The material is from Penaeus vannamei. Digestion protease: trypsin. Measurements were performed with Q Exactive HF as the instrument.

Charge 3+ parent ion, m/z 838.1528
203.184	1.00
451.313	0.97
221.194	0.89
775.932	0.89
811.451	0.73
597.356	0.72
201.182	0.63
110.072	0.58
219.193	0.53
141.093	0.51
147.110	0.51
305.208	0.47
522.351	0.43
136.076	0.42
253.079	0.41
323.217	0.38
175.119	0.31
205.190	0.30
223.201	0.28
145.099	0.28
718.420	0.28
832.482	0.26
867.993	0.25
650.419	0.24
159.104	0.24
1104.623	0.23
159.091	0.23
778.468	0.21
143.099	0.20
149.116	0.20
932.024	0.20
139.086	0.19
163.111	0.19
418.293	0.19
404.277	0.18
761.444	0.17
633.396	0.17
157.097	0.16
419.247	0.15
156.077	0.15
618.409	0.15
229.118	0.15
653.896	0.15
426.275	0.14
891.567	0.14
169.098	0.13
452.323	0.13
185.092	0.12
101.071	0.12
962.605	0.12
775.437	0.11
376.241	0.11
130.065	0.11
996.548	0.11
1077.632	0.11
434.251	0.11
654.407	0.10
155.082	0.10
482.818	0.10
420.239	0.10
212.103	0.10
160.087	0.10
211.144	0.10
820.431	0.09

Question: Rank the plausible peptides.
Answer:
  [iTRAQ8plex]-NK[iTRAQ8plex]LNDLEDALQQAK[iTRAQ8plex] (confident, 99%)

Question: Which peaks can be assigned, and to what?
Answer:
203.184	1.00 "unassigned"
451.313	0.97 "y1"
221.194	0.89 "unassigned"
775.932	0.89 "b8++"
811.451	0.73 "b9++"
597.356	0.72 "b5++"
201.182	0.63 "unassigned"
110.072	0.58 "unassigned"
219.193	0.53 "unassigned"
141.093	0.51 "unassigned"
147.110	0.51 "unassigned"
305.208	0.47 "unassigned"
522.351	0.43 "y2"
136.076	0.42 "unassigned"
253.079	0.41 "unassigned"
323.217	0.38 "unassigned"
175.119	0.31 "unassigned"
205.190	0.30 "unassigned"
223.201	0.28 "unassigned"
145.099	0.28 "unassigned"
718.420	0.28 "b7++"
832.482	0.26 "precursor-NH3+++"
867.993	0.25 "b10++"
650.419	0.24 "y3"
159.104	0.24 "unassigned"
1104.623	0.23 "unassigned"
159.091	0.23 "unassigned"
778.468	0.21 "y4"
143.099	0.20 "unassigned"
149.116	0.20 "unassigned"
932.024	0.20 "b11++"
139.086	0.19 "unassigned"
163.111	0.19 "unassigned"
418.293	0.19 "unassigned"
404.277	0.18 "unassigned"
761.444	0.17 "y4-NH3"
633.396	0.17 "y3-NH3"
157.097	0.16 "unassigned"
419.247	0.15 "unassigned"
156.077	0.15 "unassigned"
618.409	0.15 "unassigned"
229.118	0.15 "unassigned"
653.896	0.15 "b6++"
426.275	0.14 "b2++"
891.567	0.14 "y5"
169.098	0.13 "unassigned"
452.323	0.13 "unassigned"
185.092	0.12 "unassigned"
101.071	0.12 "Q immonium"
962.605	0.12 "y6"
775.437	0.11 "unassigned"
376.241	0.11 "unassigned"
130.065	0.11 "unassigned"
996.548	0.11 "unassigned"
1077.632	0.11 "y7"
434.251	0.11 "unassigned"
654.407	0.10 "unassigned"
155.082	0.10 "unassigned"
482.818	0.10 "b3++"
420.239	0.10 "unassigned"
212.103	0.10 "unassigned"
160.087	0.10 "unassigned"
211.144	0.10 "unassigned"
820.431	0.09 "unassigned"

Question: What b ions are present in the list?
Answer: b2, b3, b5, b6, b7, b8, b9, b10 and b11.

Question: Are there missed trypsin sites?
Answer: Count: 1. Location: after K2.

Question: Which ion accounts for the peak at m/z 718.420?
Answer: The peak at m/z 718.420 is b7++: the first 7 residues (NKLNDLE), charge 2+.

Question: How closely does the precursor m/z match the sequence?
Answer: The calculated m/z comes out at 838.1548, for an error of -2.3 ppm.